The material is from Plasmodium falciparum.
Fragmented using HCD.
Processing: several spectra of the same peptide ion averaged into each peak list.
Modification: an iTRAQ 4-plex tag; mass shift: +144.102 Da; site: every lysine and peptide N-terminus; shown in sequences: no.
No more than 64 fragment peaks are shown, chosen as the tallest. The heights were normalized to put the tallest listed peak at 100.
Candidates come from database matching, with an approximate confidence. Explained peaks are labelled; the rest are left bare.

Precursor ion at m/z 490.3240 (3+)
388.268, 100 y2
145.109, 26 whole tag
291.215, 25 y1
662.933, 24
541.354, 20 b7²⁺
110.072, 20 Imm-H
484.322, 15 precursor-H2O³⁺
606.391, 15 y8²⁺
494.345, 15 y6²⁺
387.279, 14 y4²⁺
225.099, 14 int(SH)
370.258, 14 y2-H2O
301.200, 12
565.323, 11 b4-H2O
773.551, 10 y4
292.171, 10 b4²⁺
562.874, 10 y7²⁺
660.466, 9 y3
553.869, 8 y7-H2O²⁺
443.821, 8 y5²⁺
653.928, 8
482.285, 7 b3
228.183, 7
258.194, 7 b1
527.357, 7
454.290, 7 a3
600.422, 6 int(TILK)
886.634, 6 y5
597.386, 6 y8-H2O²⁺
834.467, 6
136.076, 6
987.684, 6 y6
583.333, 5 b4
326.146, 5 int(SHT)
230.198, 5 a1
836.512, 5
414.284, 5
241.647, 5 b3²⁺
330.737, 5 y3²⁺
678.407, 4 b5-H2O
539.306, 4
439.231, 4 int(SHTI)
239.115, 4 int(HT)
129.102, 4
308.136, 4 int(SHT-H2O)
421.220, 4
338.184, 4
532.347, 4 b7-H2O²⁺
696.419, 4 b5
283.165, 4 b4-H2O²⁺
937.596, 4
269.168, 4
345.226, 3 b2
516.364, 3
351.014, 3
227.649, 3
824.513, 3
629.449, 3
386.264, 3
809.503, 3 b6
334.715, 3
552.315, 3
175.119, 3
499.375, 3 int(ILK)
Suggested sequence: LSHTILKPK
Assignment confidence: confident
Mods: only the fixed ones | Formula: C60[13C]9H121N16[15N]3O15 | Cleavages seen: 8 of 8 | Protein match: Inositol-3-phosphate synthase 1 (INO1, Q8I3Y8) | Protein positions: 534-542